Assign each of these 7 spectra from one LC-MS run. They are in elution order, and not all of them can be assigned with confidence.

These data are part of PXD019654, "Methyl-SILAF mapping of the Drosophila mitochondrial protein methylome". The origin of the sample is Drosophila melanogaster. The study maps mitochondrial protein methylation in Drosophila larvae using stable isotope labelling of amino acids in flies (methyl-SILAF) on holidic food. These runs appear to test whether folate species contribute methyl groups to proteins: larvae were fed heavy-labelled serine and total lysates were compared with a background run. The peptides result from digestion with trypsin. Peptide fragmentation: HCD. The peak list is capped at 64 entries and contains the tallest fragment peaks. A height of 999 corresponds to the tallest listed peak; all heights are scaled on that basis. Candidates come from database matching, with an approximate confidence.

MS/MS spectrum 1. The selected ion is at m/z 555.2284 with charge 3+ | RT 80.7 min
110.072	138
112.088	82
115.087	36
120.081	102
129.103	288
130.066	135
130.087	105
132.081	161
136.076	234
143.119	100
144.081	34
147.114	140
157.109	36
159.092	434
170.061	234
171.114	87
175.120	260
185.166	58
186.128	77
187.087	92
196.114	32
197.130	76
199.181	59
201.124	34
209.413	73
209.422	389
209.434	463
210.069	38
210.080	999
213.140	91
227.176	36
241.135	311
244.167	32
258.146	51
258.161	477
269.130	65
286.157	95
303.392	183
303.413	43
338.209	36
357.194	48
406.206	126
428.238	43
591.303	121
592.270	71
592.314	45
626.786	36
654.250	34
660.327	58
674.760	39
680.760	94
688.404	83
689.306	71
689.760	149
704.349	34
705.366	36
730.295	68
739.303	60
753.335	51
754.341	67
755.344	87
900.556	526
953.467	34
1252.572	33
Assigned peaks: 175.120 = y1, 406.206 = y4, 592.270 = y6, 755.344 = y7, 654.250 = y12^2, 689.760 = y13^2, 739.303 = y14^2, 286.157 = b2, 357.194 = b3, 157.109 = y1-H2O, 680.760 = y13-H2O^2, 730.295 = y14-H2O^2, 258.161 = a2, 112.088 = Imm-R-NH3, 136.076 = Imm-Y, 159.092 = Imm-W
Top candidate: WVAVGDENYGEGSSR and a calcium ion in place of two protons (+37.947 Da), position not fixed by the fragments (90%)

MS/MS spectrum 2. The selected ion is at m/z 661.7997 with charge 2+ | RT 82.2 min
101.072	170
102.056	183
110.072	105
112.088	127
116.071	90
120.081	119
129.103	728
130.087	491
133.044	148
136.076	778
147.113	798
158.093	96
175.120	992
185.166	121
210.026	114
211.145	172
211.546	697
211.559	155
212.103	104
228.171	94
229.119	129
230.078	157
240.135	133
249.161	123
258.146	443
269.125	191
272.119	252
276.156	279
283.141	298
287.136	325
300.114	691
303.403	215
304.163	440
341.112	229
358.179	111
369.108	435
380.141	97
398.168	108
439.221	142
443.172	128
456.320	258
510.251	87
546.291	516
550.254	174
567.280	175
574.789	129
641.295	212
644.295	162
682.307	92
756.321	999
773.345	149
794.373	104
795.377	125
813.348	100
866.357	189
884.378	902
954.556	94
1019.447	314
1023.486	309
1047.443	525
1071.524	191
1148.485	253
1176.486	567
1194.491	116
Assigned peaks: 147.113 = y1, 276.156 = y2, 439.221 = y3, 567.280 = y4, 682.307 = y5, 813.348 = y6, 1023.486 = y8, 300.114 = b2, 510.251 = b4, 641.295 = b5, 756.321 = b6, 884.378 = b7, 1047.443 = b8, 1176.486 = b9, 129.103 = y1-H2O, 130.087 = y1-NH3, 258.146 = y2-H2O, 550.254 = y4-NH3, 398.168 = y6-H2O^2, 380.141 = b3-NH3, 272.119 = a2, 1019.447 = a8, 1148.485 = a9, 211.145 = internal PL, 101.072 = Imm-Q, 102.056 = Imm-E, 112.088 = Imm-R-NH3, 136.076 = Imm-Y
Top candidate: C(pyrocam)RPLMDQYEK (75%)

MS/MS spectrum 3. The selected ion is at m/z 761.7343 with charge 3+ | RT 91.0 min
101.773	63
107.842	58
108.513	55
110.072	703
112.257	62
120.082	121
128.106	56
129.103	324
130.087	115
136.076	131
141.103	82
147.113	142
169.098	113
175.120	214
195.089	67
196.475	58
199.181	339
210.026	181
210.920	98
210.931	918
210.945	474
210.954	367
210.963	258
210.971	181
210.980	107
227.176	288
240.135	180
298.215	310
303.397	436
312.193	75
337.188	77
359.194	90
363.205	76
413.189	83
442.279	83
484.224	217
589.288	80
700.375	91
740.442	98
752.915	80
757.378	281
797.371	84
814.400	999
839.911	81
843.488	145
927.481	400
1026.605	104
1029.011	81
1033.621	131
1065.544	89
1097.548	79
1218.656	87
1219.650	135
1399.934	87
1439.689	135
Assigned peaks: 175.120 = y1, 589.288 = y4, 757.378 = y6, 814.400 = y7, 927.481 = y8, 227.176 = b2, 298.215 = b3, 843.488 = b8, 1218.656 = b11, 797.371 = y7-NH3, 199.181 = a2, 141.103 = internal PA-CO, 169.098 = internal PA, 195.089 = internal GH, 110.072 = Imm-H, 120.082 = Imm-F, 136.076 = Imm-Y, 1219.650 = b11 M+1
Top candidate: LLALGHHTPFMHIGPAHNYR isolated at M+1 (90%)

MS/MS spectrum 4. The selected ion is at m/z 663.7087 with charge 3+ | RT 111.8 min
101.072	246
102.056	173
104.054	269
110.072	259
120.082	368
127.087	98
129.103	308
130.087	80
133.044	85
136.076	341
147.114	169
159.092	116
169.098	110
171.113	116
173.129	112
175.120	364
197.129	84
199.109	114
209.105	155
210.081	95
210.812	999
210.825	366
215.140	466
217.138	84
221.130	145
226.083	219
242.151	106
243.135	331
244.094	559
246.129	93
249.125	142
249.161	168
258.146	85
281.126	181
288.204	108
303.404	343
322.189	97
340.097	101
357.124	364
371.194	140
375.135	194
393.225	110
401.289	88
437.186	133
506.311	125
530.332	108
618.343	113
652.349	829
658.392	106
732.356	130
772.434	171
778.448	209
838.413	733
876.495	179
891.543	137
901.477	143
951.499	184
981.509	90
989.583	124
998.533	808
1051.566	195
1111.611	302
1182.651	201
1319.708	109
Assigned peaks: 175.120 = y1, 288.204 = y2, 401.289 = y3, 530.332 = y4, 658.392 = y5, 772.434 = y6, 901.477 = y7, 998.533 = y8, 1111.611 = y9, 1182.651 = y10, 1319.708 = y11, 243.135 = b2, 371.194 = b3, 876.495 = b8, 989.583 = b9, 981.509 = y8-NH3, 215.140 = a2, 322.189 = internal LAH, 393.225 = internal LAHA, 101.072 = Imm-Q, 102.056 = Imm-E, 110.072 = Imm-H
Top candidate: LEQLLAHALPENQEIIR isolated at M+2 (99%)

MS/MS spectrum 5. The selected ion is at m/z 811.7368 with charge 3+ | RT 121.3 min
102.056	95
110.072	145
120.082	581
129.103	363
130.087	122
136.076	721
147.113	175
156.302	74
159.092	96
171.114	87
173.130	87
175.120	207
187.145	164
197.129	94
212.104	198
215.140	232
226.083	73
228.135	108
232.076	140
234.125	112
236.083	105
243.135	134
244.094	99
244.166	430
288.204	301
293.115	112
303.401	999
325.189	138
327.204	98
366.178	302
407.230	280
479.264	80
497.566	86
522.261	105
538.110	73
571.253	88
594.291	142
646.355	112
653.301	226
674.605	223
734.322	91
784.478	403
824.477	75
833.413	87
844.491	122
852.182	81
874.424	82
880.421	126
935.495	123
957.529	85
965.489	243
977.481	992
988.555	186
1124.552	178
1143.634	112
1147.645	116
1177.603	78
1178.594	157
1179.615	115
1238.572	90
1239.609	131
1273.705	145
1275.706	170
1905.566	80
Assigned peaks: 147.113 = y1, 244.166 = y2, 407.230 = y3, 522.261 = y4, 653.301 = y5, 880.421 = y7, 977.481 = y8, 1124.552 = y9, 366.178 = b3, 479.264 = b4, 594.291 = b5, 129.103 = y1-H2O, 130.087 = y1-NH3, 833.413 = b7-H2O, 325.189 = internal PNI, 571.253 = internal PNIMD, 734.322 = internal PNIMDY, 102.056 = Imm-E, 110.072 = Imm-H, 120.082 = Imm-F, 136.076 = Imm-Y
Top candidate: LDHIDKETLENFPNIMDYPK isolated at M+1 (95%)

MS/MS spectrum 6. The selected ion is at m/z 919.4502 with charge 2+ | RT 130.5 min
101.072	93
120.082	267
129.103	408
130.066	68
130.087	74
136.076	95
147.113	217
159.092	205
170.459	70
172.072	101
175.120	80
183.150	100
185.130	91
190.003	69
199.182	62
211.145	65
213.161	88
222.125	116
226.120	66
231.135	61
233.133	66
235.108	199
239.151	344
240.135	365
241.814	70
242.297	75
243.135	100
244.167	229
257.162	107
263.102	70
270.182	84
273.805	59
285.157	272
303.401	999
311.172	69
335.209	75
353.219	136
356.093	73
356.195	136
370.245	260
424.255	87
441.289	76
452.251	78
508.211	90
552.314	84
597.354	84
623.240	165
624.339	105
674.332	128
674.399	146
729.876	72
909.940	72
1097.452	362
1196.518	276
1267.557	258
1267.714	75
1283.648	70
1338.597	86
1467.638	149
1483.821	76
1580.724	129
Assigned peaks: 147.113 = y1, 508.211 = y4, 623.240 = y5, 1097.452 = y9, 1196.518 = y10, 1267.557 = y11, 1338.597 = y12, 1467.638 = y13, 1580.724 = y14, 257.162 = b2, 370.245 = b3, 129.103 = y1-H2O, 130.087 = y1-NH3, 239.151 = b2-H2O, 240.135 = b2-NH3, 353.219 = b3-NH3, 552.314 = b5-H2O, 624.339 = b6-NH3, 101.072 = a1, 909.940 = prec-H2O^2
Top candidate: QKIEAAVTEMIDDMDK isolated at M+1 (99%)

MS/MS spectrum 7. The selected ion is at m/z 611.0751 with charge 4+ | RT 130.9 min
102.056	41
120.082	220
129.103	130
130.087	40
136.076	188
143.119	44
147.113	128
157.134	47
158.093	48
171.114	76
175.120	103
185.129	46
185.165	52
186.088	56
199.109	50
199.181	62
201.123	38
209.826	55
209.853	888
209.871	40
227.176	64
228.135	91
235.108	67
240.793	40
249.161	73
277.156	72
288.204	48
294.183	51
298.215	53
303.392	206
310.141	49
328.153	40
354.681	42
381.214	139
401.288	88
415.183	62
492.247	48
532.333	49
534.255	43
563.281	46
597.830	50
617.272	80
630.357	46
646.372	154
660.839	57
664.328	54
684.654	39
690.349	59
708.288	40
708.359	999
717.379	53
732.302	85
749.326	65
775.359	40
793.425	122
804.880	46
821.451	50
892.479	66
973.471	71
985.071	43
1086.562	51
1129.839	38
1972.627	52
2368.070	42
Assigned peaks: 147.113 = y1, 294.183 = y2, 381.214 = y3, 708.359 = y6, 354.681 = y6^2, 821.451 = y7, 892.479 = y8, 617.272 = b5, 732.302 = b6, 973.471 = b8, 1086.562 = b9, 660.839 = b11^2, 717.379 = b12^2, 129.103 = y1-H2O, 130.087 = y1-NH3, 277.156 = y2-NH3, 492.247 = y4-H2O, 690.349 = y6-H2O, 157.134 = internal AL-CO, 158.093 = internal NA-CO, 171.114 = internal PT-CO, 185.129 = internal AL, 186.088 = internal NA, 199.109 = internal PT, 199.181 = internal II-CO, 227.176 = internal II, 228.135 = internal LN, 235.108 = internal YA, 310.141 = internal PTE-H2O, 328.153 = internal PTE, 415.183 = internal PTES, 102.056 = Imm-E, 120.082 = Imm-F, 136.076 = Imm-Y
Top candidate: MRDVDDKIIYALNALPTESFK isolated at M+2 (98%)